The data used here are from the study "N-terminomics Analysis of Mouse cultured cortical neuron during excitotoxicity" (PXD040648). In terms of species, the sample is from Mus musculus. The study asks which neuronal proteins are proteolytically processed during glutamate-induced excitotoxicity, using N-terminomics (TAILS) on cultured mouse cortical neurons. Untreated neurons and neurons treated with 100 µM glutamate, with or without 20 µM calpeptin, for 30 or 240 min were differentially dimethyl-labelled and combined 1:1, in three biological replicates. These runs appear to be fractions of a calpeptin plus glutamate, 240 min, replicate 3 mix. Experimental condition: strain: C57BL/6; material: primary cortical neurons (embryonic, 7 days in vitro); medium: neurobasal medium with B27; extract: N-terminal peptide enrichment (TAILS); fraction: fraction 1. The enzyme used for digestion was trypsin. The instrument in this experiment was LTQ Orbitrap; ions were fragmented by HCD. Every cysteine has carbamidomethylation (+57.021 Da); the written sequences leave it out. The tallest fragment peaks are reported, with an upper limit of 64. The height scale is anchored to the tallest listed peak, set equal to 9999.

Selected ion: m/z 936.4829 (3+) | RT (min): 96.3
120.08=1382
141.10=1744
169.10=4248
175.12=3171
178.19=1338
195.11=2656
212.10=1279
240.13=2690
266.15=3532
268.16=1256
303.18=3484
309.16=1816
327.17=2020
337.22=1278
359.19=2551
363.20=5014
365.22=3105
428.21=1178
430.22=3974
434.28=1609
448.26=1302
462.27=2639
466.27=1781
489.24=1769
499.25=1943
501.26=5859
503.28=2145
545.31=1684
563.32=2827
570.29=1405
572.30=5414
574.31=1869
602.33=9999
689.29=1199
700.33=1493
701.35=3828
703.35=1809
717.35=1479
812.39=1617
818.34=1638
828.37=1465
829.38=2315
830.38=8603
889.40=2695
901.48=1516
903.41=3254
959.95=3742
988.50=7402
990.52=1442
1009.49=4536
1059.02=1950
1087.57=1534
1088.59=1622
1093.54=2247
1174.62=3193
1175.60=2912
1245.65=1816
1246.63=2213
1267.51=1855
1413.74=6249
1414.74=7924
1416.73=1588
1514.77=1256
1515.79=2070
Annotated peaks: [(175.12, "y1 +R"), (303.18, "y2 +Q"), (489.24, "y4 +GE"), (602.33, "y5 +L"), (717.35, "y6 +D"), (901.48, "y8 +AL"), (988.50, "y9 +S"), (1087.57, "y10 +V"), (1174.62, "y11 +S"), (1245.65, "y12 +A"), (1413.74, "y14 +PA"), (1514.77, "y15 +T"), (503.28, "b5"), (574.31, "b6 +A"), (703.35, "b7 +E"), (700.33, "y6-NH3"), (1009.49, "b10-NH3"), (240.13, "PAA internal"), (266.15, "PPA internal"), (268.16, "PAV internal"), (327.17, "PAAS internal"), (363.20, "PPPA internal"), (365.22, "PPAV internal"), (428.21, "LGEQ internal"), (462.27, "PPPAV internal"), (466.27, "PPAVT internal"), (563.32, "PPPAVT internal"), (1414.74, "y14 isotope")]
Peptide call: (me2+4)-AQEAAAEEPPPAVTPAASVSALDLGEQR
Estimated confidence: 90%
PTMs: a deuterated dimethyl label on the N-terminus | Error: -0.6 ppm | Bond coverage: 15 of 27 | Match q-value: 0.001 | Protein match: Centromere protein V (Cenpv, Q9CXS4) | Location: 65-92 | Neutral mass: 2806.427 Da | Residues the ladder does not order: A1-A5, E8-V13, P15-A16, A21-L22, G25-E26